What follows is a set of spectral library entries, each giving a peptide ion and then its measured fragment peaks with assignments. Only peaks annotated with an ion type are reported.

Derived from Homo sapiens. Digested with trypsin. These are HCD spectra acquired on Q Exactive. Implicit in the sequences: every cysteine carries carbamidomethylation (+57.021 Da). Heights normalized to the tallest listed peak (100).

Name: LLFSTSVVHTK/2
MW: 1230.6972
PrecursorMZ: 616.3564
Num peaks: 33
110.072 14 H immonium
120.081 58 F immonium
129.103 9 y(1)-H2O+
130.087 5 y(1)-NH3+
147.113 8 y(1)+
189.088 2 ST internal
199.181 100 a(2)+
207.113 8 FS-CO internal
227.176 57 b(2)+
233.165 18 LF-CO internal
235.108 7 FS internal
237.135 4 VH internal
239.114 9 HT internal
248.161 7 y(2)+
261.160 7 LF internal
367.210 12 y(3)-H2O+
374.245 3 b(3)+
377.217 7 y(7)-H2O++
385.220 24 y(3)+
423.237 2 SVVH internal
466.278 5 y(4)-H2O+
484.289 13 y(4)+
494.268 2 y(9)-H2O++
503.274 3 y(9)++
583.361 4 y(5)+
670.390 13 y(6)+
753.431 3 y(7)-H2O+
771.437 13 y(7)+
840.459 4 y(8)-H2O+
858.471 28 y(8)+
987.527 7 y(9)-H2O+
1005.539 33 y(9)+
1118.629 3 y(10)+
Match probability: 99%

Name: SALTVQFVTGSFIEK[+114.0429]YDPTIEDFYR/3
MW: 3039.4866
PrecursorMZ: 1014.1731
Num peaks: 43
101.072 7 Q immonium
120.081 22 F immonium
131.082 13 a(2)+
136.076 6 Y immonium
159.077 33 b(2)+
173.129 15 TV-CO internal
175.119 17 y(1)+
183.113 6 TV-H2O internal
187.145 7 LT-CO internal
197.129 17 LT-H2O internal
201.124 14 TV internal
215.139 21 LT internal
228.134 14 VQ internal
248.139 6 QF-CO internal
254.150 4 b(3)-H2O+
272.161 28 b(3)+
276.135 12 QF internal
311.172 5 TVQ-H2O internal
329.182 14 TVQ internal
338.183 6 y(2)+
348.192 4 FVT internal
354.178 6 EK[+114.0429]-H2O internal
355.198 75 b(4)-H2O+
372.188 6 EK[+114.0429] internal
373.209 31 b(4)+
375.204 14 VQF internal
454.267 33 b(5)-H2O+
472.280 8 b(5)+
476.252 6 TVQF internal
485.250 24 y(3)+
520.757 7 y(8)++
582.327 5 b(6)-H2O+
600.280 15 y(4)+
729.323 19 y(5)+
729.396 5 b(7)-H2O+
842.407 8 y(6)+
943.459 6 y(7)+
1022.499 4 y(8)-H2O+
1040.508 100 y(8)+
1155.535 31 y(9)+
1318.599 23 y(10)+
1560.734 6 y(11)+
1689.787 7 y(12)+
Match probability: 99%

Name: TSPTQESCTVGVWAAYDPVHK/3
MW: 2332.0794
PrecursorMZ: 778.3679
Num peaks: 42
101.072 5 Q immonium
110.072 16 H immonium
115.087 3 AA-CO internal
129.103 13 y(1)-H2O+
130.087 7 y(1)-NH3+
136.076 11 Y immonium
143.082 7 AA internal
147.113 11 y(1)+
157.098 3 VG internal
159.092 100 W immonium
161.092 20 a(2)+
171.113 8 PT-CO internal
173.129 4 TV-CO internal
181.098 4 PT-H2O internal
189.087 13 b(2)+
199.108 9 PT internal
201.124 4 TV internal
230.114 4 TQ internal
230.129 8 WA-CO internal
258.109 4 QE internal
258.124 11 WA internal
266.162 16 y(2)-H2O+
284.172 26 y(2)+
286.156 3 VW internal
309.156 8 PTQ-H2O internal
327.167 9 PTQ internal
329.162 4 WAA internal
334.188 6 PVH internal
343.179 3 GVW internal
415.215 3 y(7)++
456.210 12 PTQE internal
462.283 6 y(4)-H2O+
480.294 60 y(4)+
535.260 8 y(9)-NH3++
543.242 7 PTQES internal
543.773 4 y(9)++
595.322 10 y(5)+
758.385 21 y(6)+
829.423 38 y(7)+
900.460 32 y(8)+
1086.541 21 y(9)+
1242.631 8 y(11)+
Match probability: 99%

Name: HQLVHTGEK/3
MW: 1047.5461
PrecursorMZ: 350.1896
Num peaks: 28
101.072 3 Q immonium
102.056 6 E immonium
110.072 100 H immonium
129.103 23 y(1)-H2O+
130.087 18 y(1)-NH3+
141.066 5 TG-H2O internal
147.113 14 y(1)+
159.077 5 TG internal
239.114 4 HT internal
248.114 2 b(2)-H2O+
249.099 4 b(2)-NH3+
258.146 4 y(2)-H2O+
266.125 13 b(2)+
277.141 3 y(5)-H2O++
286.146 3 y(5)++
308.172 5 b(5)++
333.177 5 y(3)+
344.190 3 prec-H2O+++
358.697 2 b(6)++
361.199 9 b(3)-H2O+
378.201 3 b(7)-H2O++
379.210 10 b(3)+
425.180 2 HTGE internal
434.227 8 y(4)+
450.284 2 a(4)+
478.279 11 b(4)+
553.276 2 y(5)-H2O+
571.283 3 y(5)+
Match probability: 90%

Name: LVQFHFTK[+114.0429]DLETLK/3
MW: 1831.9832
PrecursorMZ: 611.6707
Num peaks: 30
101.072 19 Q immonium
110.072 34 H immonium
120.081 10 F immonium
129.103 20 y(1)-H2O+
130.087 16 y(1)-NH3+
147.113 28 y(1)+
185.165 100 a(2)+
187.145 82 TL-CO internal
200.139 5 VQ-CO internal
213.160 18 b(2)+
215.139 13 TL internal
228.135 8 VQ internal
257.140 7 FH-CO internal
260.198 16 y(2)+
285.135 26 FH internal
341.219 4 b(3)+
361.245 11 y(3)+
413.195 8 QFH internal
490.288 4 y(4)+
603.374 9 y(5)+
664.354 4 y(10)-H2O++
673.362 15 y(10)++
718.399 6 y(6)+
746.894 9 y(11)++
801.918 9 y(12)-H2O++
802.415 21 y(12)-NH3++
860.458 6 y(13)++
860.964 7 y(13)++ M+1
1061.583 10 y(8)+
1208.654 12 y(9)+
Match probability: 99%